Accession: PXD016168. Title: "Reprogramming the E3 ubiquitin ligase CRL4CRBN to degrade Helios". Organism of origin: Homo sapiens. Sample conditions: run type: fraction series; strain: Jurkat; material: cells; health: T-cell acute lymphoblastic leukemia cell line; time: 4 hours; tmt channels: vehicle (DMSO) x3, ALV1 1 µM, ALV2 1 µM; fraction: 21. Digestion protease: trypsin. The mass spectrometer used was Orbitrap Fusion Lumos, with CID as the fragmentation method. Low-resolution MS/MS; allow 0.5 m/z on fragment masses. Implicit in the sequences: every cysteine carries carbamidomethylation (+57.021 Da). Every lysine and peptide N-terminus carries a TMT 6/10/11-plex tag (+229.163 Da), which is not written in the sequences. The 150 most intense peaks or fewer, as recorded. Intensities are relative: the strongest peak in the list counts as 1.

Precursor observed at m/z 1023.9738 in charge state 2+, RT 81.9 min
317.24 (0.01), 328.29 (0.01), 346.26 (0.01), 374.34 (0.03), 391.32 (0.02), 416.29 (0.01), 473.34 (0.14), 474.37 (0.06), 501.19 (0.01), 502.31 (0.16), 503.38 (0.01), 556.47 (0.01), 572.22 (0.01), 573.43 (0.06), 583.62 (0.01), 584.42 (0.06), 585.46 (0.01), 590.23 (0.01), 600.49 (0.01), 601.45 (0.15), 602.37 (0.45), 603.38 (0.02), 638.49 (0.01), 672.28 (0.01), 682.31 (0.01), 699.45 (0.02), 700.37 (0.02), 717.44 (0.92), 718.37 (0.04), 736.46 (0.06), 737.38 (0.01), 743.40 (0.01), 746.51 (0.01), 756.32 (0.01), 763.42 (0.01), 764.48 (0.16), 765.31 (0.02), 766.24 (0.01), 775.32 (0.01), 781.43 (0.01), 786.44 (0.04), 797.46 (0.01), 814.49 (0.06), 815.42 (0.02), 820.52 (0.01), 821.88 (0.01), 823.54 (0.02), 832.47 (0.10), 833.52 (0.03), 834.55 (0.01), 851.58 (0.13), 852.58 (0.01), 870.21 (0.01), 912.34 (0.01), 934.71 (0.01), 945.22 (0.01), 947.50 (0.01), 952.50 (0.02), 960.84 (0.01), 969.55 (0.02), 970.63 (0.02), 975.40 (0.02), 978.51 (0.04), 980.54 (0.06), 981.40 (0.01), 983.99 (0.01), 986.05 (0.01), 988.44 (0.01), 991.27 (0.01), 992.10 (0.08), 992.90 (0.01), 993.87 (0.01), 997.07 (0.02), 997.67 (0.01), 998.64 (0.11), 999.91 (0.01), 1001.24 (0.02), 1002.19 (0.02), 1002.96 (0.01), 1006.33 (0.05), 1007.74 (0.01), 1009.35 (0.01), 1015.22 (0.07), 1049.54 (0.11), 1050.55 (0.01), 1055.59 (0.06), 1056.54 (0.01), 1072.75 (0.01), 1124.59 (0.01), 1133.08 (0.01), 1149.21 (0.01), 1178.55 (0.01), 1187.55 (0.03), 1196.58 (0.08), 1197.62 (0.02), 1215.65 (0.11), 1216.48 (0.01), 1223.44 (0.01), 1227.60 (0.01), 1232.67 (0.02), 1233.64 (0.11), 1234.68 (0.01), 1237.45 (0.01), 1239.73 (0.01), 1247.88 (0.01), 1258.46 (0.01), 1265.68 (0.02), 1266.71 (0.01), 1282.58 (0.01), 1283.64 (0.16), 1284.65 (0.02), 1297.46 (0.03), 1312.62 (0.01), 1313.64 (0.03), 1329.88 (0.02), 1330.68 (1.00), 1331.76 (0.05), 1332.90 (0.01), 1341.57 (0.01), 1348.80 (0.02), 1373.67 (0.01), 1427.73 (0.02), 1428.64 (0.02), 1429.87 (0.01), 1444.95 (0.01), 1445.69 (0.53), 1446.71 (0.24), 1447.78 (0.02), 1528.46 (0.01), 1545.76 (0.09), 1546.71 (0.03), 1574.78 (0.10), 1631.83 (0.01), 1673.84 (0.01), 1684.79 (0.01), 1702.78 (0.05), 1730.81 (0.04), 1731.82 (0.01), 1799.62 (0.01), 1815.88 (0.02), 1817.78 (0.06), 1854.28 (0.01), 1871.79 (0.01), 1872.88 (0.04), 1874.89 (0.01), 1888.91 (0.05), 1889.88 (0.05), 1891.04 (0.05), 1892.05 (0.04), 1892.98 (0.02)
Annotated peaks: y5 (473.34) | y6 (602.37) | y7 (717.44) | y8 (832.47) | y10 (1049.54) | y11 (1196.58) | y12 (1283.64) | y13 (1446.71) | y14 (1545.76) | y16 (1730.81) | b2 (374.34) | b3 (502.31) | b4 (601.45) | b5 (764.48) | b6 (851.58) | b7 (998.64) | b8 (1055.59) | b9 (1215.65) | b10 (1330.68) | b11 (1445.69) | b12 (1574.78) | b14 (1702.78) | b16 (1872.88) | y8-18 (814.49) | y12-18 (1265.68) | b7-18 (980.54) | b10-17 (1313.64) | a4 (573.43) | a5 (736.46) | a6 (823.54) | a7 (970.63) | a9 (1187.55) | parent-18^2 (1015.22) | b3+i (503.38) | y6+i (603.38) | y7+i (718.37) | b5+i (765.31) | b6+i (852.58) | b7-18+i (981.40) | y10+i (1050.55) | b8+i (1056.54) | b9+i (1216.48) | y12-18+i (1266.71) | y12+i (1284.65) | b10+i (1331.76) | y13+i (1447.78) | y16+i (1731.82)
Proposed peptide: SGQVYSFGCN(deam)DEGALGR
P(correct): 99%
Other possibilities: -
Modifications: deamidation on N10; Molecular formula: C83[13C]4H132N23[15N]O31S; Theoretical neutral mass: 2045.9316 Da; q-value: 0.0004; Organism: Homo sapiens